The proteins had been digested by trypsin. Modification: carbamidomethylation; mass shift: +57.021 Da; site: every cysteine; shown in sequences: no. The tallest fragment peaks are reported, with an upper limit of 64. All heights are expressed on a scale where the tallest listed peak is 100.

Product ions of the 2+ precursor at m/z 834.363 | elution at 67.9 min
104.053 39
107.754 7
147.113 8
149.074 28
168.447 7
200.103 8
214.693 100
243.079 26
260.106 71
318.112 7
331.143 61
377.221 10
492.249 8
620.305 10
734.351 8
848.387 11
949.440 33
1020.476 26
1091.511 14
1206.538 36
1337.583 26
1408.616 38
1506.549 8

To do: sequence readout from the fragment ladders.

In neutral form, the 2+ precursor at m/z 834.363 has a mass of 1666.711 Da.

y series, C-terminal end first, starting from the mass of water plus a proton (19.018):
y1 147.113: +128.095 = K
y3 377.221: +230.108 = possibly E + T, or M + V (order not shown)
y4 492.249: +115.028 = D
y ion 620.305: +128.056 = possibly Q, or A + G (order not shown)
y ion 734.351: +114.046 = N
y ion 848.387: +114.036 = N
y ion 949.440: +101.053 = T
y ion 1020.476: +71.036 = A
y ion 1091.511: +71.035 = A
y ion 1206.538: +115.027 = D
y ion 1337.583: +131.045 = M
y ion 1408.616: +71.033 = A
Last y -> MH+ (whole peptide): 259.10 = possibly C(+57.02) + V, or M + Q (order not shown)

The b ions, taken from the N-terminus, build up from a proton (1.007):
b2 260.106: +259.099 = possibly C(+57.02) + V, or M + Q (order not shown)
b3 331.143: +71.037 = A

Combined: <gap 259.099>AMDAATNN<gap 128.056>D<gap 230.108>K. These steps give only the mass of each gap.

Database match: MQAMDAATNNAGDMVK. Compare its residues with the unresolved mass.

259.099 = MQ (calculated 259.099)
128.056 = AG (calculated 128.059)
230.108 = MV (calculated 230.109)
Peptide mass: 1666.711 Da (calculated).

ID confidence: 99%
Peak annotations: y1 147.113 | y3 377.221 | y4 492.249 | y6 620.305 | y7 734.351 | y8 848.387 | y9 949.440 | y10 1020.476 | y11 1091.511 | y12 1206.538 | y13 1337.583 | y14 1408.616 | b2 260.106 | b3 331.143 | b2-NH3 243.079 | int QA 200.103 | int AMD 318.112 | imm M 104.053